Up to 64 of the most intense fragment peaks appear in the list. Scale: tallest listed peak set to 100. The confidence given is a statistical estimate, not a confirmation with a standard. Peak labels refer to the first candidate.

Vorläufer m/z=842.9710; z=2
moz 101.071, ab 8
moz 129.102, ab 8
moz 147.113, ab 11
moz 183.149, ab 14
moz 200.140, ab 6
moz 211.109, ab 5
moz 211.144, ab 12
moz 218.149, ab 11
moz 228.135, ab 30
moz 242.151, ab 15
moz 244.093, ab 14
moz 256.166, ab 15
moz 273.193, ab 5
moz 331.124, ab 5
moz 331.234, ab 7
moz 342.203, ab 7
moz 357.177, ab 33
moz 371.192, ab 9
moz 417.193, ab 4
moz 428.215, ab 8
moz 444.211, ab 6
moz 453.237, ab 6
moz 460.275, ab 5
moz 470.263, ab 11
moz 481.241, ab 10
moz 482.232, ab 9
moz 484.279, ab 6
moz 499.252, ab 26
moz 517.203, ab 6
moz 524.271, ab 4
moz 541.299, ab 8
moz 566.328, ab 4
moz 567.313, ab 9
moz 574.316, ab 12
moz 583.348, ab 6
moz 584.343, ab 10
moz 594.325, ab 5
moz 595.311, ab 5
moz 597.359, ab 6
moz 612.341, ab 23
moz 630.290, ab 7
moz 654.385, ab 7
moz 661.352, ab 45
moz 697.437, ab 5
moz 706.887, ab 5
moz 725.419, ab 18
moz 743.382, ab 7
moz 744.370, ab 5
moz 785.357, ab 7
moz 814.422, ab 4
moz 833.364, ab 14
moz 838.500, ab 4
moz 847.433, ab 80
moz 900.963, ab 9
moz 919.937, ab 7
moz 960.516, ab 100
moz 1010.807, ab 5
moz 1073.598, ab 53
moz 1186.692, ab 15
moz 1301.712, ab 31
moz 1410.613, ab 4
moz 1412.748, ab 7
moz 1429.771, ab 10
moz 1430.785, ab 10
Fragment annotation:
y8: 960.516
y7: 847.433
y9: 1073.598
y6: 661.352
IQD internal: 357.177
y11: 1301.712
b5: 499.252
b6: 612.341
b7: 725.419
b3: 256.166
y10: 1186.692
IQ internal: 242.151
QD internal: 244.093
y5: 574.316
y2: 218.149
IQDL internal: 470.263
y1: 147.113
y12 M+1: 1430.785
a6: 584.343
b5-H2O: 481.241
y12: 1429.771
AIQD internal: 428.215
y1-H2O: 129.102
immonium Q: 101.071
y12-NH3: 1412.748
y3: 331.234
DLI internal: 342.203
y2-H2O: 200.140
SNEI internal: 444.211
WSNE internal: 517.203
y4: 460.275
b6-H2O: 594.325
SNE internal: 331.124
b6-NH3: 595.311
b8: 838.500
Putative peptide: AAIQDLILWSNEIAK (99%)
Modifications: none; Calculated monoisotopic mass: 1683.9196 Da; Error: +4.7 ppm; Intensity explained: 74%; Bonds covered: 12 of 14; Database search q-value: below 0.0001; Precursor neutral mass: 1683.927 Da; Residues the ladder does not order: A1-I3

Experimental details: The study's record names Cellulophaga lytica and Pseudosulfitobacter pseudonitzschiae. Sample details: material: cells from agar colonies; medium: RMAR agar (1.2% agar). Cleavage enzyme: trypsin. MS instrument: Orbitrap Exploris 480 | fragmentation: HCD.